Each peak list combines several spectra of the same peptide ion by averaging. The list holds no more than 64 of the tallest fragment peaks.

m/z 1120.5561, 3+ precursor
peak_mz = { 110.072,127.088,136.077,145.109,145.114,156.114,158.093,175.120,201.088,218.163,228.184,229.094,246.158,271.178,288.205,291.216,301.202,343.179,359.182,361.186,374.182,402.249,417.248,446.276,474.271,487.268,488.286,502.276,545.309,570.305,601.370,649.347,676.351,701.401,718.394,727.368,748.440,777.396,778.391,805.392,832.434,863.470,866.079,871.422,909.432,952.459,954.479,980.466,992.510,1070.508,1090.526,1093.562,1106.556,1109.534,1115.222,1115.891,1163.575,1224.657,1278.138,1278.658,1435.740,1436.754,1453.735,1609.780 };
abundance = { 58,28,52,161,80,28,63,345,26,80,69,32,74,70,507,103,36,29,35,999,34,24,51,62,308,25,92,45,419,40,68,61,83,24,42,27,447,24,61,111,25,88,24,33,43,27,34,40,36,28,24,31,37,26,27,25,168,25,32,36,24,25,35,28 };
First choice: [iTRAQ4plex]-TDIAMEFK[iTRAQ4plex]NDENNNK[iTRAQ4plex]GNEDFLAEIR - almost certain, 99%
Modifications: an iTRAQ 4-plex tag on the N-terminus, an iTRAQ 4-plex tag on K8 and an iTRAQ 4-plex tag on K15
Elemental formula: C135[13C]9H227N38[15N]3O49S
Monoisotopic mass: 3358.6465 Da
Explained intensity: 81%
Residues whose order the peaks leave open: N9-D10, E11-N12
Fragment ions: 145.109: whole tag, 158.093: y1-NH3, 175.120: y1, 201.088: internal AE, 218.163: a1, 229.094: internal NN, 246.158: b1, 271.178: y2-NH3, 288.205: y2, 343.179: b2-H2O, 361.186: b2, 417.248: y3, 446.276: a3, 474.271: b3, 488.286: y4, 502.276: internal K[iTRAQ4plex]ND, 545.309: b4, 601.370: y5, 649.347: internal FK[iTRAQ4plex]ND, 676.351: b5, 718.394: y11++, 727.368: b10++, 748.440: y6, 777.396: a6, 805.392: b6, 832.434: y13++, 863.470: y7, 952.459: b7, 992.510: y8, 1106.556: y9, 1163.575: y10, 1224.657: b8, 1278.138: y19++, 1278.658: y19++ isotope, 1453.735: b10

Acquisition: The biological material was derived from Plasmodium falciparum. The spectra were recorded with HCD fragmentation.